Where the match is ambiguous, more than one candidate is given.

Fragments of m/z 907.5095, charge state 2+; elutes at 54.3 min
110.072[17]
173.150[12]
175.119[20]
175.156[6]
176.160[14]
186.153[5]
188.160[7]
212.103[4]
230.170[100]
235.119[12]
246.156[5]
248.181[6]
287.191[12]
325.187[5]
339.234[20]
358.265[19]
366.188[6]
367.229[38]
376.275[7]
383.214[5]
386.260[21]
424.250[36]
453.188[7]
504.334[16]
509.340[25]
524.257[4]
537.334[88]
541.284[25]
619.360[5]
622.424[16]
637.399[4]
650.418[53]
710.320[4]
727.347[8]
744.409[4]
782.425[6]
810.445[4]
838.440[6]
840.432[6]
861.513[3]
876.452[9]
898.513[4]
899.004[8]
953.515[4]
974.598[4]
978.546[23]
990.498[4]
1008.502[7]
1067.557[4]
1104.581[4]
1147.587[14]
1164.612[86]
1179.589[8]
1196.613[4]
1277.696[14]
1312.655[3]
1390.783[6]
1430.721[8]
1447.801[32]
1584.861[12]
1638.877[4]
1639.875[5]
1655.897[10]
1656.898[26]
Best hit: (tmt)-HGLIPNLLGEGTHAR (99%)
Modified residues: a TMT 6/10/11-plex tag on the N-terminus
Chemical formula: C77[13C]4H133N24[15N]O22
Calculated mass: 1813.0162 Da
Share of listed intensity explained: 69%
Bond coverage: 12 of 14
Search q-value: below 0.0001
Protein: Glycogen debranching enzyme (AGL, A8BQB4)
Protein positions: 1134-1148
Species: Equus caballus
Measured neutral mass: 1813.004 Da
Ion assignments:
230.17  intact tag
537.33  b3
1164.61  y11
650.42  b4
367.23  b1
424.25  b2
1447.80  y14
509.34  a3
541.28  y5
339.23  a1
175.12  y1
110.07  immonium H
622.42  a4
1277.70  y12
1147.59  y11-NH3
899.00  prec-NH3²⁺
727.35  y7
1390.78  y13
366.19  y3-NH3
840.43  y8
246.16  y2
383.21  y3
325.19  IPN internal
524.26  y5-NH3
953.52  y9
710.32  y7-NH3
898.51  prec-H2O²⁺
1067.56  y10
974.60  b7
212.10  PN internal
861.51  b6

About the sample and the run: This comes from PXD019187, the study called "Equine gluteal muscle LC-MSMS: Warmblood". organism=Equus caballus. Sample conditions: strain: Warmblood; material: gluteus medius muscle; mixed groups: myofibrillar myopathy and control horses in one TMT10 set; extract: RIPA buffer protein extract, tryptic peptides. The peptides come from proteins digested with trypsin. For these measurements the instrument was Q Exactive HF.